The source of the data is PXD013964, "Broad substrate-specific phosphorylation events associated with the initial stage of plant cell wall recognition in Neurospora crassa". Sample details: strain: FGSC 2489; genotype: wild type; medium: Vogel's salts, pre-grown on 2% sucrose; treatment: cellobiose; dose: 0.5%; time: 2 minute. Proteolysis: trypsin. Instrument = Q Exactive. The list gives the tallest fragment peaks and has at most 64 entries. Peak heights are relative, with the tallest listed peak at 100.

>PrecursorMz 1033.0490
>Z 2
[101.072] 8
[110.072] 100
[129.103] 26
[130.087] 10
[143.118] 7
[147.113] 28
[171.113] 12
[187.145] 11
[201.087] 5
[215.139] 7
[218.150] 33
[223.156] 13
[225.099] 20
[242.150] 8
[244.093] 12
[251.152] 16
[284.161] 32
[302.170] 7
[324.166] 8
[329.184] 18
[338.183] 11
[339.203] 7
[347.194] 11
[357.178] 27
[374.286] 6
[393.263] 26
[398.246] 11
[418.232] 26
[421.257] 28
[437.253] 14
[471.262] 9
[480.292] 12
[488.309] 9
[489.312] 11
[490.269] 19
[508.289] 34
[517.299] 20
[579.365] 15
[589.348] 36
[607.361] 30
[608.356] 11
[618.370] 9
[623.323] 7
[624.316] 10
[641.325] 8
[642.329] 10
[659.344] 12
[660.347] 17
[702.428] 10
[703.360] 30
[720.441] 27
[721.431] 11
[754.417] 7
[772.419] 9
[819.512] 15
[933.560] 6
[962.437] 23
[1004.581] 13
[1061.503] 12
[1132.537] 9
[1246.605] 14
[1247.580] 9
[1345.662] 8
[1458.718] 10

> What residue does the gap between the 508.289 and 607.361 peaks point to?
Measured gap 99.072 versus residue mass 99.068: a match to valine (V).

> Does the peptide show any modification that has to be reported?
No, there is none to report.

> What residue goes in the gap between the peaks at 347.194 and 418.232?
The match is alanine (A): gap 71.038, residue mass 71.037.

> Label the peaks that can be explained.
147.113 y1 +K; 218.150 y2 +A; 347.194 y3 +E; 418.232 y4 +A; 517.299 y5 +V; 703.360 y7 +GE; 962.437 y10 +GSD; 1061.503 y11 +V; 1132.537 y12 +A; 1246.605 y13 +N; 1345.662 y14 +V; 1458.718 y15 +L; 171.113 b2 +GI; 421.257 b4 +LH; 508.289 b5 +S; 607.361 b6 +V; 720.441 b7 +L; 819.512 b8 +V; 933.560 b9 +N; 1004.581 b10 +A; 129.103 y1-H2O; 130.087 y1-NH3; 329.184 y3-H2O; 490.269 b5-H2O; 589.348 b6-H2O; 702.428 b7-H2O; 143.118 a2; 393.263 a4; 480.292 a5; 579.365 a6; 201.087 internal-AE; 223.156 internal-LH-CO; 225.099 internal-HS; 251.152 internal-LH; 324.166 internal-HSV; 338.183 internal-LHS; 357.178 internal-GEVA; 437.253 internal-LHSV; 110.072 imm(H)

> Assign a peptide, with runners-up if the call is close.
GILHSVLVNAVGSDGEVAEAK
Assignment confidence: almost certain, 99%